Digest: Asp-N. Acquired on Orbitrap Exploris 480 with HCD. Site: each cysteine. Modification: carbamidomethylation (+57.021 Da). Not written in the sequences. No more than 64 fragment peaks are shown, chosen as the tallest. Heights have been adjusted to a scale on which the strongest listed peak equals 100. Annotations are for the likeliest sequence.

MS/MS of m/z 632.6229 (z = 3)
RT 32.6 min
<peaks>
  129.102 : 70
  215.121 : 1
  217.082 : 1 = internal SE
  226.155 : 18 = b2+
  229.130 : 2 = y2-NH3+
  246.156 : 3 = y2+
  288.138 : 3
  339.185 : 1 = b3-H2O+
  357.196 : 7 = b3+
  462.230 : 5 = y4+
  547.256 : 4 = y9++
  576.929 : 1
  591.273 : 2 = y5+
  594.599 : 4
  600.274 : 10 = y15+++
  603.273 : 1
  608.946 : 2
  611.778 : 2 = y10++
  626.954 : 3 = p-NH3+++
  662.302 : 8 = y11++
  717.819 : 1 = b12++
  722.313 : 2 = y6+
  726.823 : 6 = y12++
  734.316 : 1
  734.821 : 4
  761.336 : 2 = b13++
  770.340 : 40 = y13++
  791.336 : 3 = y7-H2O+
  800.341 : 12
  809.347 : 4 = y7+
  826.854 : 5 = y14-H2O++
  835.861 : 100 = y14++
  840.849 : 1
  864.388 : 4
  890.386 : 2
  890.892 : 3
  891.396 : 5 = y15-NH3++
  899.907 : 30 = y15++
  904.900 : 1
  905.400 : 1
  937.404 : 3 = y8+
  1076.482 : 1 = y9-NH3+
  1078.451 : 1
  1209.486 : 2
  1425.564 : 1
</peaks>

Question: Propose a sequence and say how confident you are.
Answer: PKMSETERQSMESERA
Probability: 99%